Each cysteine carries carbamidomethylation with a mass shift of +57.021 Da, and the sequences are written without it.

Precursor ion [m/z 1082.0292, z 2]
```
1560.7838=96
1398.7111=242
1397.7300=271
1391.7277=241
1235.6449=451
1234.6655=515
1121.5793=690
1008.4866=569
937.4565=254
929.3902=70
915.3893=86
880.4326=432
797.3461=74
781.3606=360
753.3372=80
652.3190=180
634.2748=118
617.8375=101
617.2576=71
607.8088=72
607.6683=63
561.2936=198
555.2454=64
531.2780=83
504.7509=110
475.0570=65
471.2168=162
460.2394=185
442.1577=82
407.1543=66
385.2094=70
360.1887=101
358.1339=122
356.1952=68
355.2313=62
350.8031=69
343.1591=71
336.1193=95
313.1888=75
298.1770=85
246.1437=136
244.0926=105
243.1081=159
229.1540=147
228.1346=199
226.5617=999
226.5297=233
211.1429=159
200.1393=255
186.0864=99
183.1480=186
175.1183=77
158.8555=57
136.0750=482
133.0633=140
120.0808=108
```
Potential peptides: {"IAQMAHEVGALLYYDGANLN": "secure"}
Modifications: none
Formula: C96H147N25O30S
Mass error: -1.3 ppm
Matched intensity: 58%
Cleavages seen: 13 of 19
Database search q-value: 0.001
Ions assigned:
133.0633 y1
246.1437 y2
360.1887 y3
929.3902 y8
313.1888 b3
652.3190 b6
781.3606 b7
880.4326 b8
937.4565 b9
1008.4866 b10
504.7509 b10^2
1121.5793 b11
561.2936 b11^2
1234.6655 b12
617.8375 b12^2
1397.7300 b13
1560.7838 b14
228.1346 y2-18
343.1591 y3-17
471.2168 y5-17
186.0864 AN internal
243.1081 GAN internal
244.0926 DGA internal
336.1193 YDG internal
356.1952 GANL internal
358.1339 DGAN internal
407.1543 YDGA internal
555.2454 LYYD internal
136.0750 Imm-Y

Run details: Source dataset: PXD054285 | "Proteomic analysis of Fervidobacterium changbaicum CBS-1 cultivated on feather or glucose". Organism(s): Fervidobacterium changbaicum. Sample conditions: strain: CBS-1; genome: CP026721. Digestion enzyme: trypsin. Recorded on Orbitrap Exploris 480.